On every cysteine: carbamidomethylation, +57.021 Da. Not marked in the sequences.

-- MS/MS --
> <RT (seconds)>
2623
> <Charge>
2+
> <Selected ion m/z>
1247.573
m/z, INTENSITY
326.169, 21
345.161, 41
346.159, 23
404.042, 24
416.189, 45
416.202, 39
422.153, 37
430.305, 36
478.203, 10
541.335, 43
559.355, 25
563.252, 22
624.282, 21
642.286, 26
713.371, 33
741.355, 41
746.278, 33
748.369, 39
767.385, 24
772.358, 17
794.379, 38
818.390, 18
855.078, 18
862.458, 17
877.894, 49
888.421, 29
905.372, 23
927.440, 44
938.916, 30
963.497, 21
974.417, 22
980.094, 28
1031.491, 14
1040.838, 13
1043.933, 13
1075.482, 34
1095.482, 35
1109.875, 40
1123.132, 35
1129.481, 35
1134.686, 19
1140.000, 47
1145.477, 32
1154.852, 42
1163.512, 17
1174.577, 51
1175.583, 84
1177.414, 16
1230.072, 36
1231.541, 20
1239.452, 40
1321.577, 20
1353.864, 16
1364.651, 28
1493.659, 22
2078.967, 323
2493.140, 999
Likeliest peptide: SAWAPEVFNCSAPDTGNMEVLAK
Conf.: very likely, 90%
Modifications: only the fixed ones | Calculated mass: 2493.1304 Da | Share of listed intensity explained: 27% | From protein: Acyl-CoA dehydrogenase (CHLRE_16g675850v5, A0A2K3CVE5) | Taxon: Chlamydomonas reinhardtii
Annotated peaks: PEV internal at 326.169 | b3 at 345.161 | b4 at 416.189 | y4 at 430.305 | y5-H2O at 541.335 | y5 at 559.355 | b6-H2O at 624.282 | b6 at 642.286 | b7 at 741.355 | b8 at 888.421 | y20++ at 1075.482 | b10-NH3 at 1145.477 | y11 at 1174.577 | b11-H2O at 1231.541 | y19 at 2078.967

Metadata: Source species: Chlamydomonas reinhardtii. Sample conditions: material: purified mitochondria; extract: immunoprecipitation eluate. Protease used: trypsin. The instrument in this experiment was Q Exactive.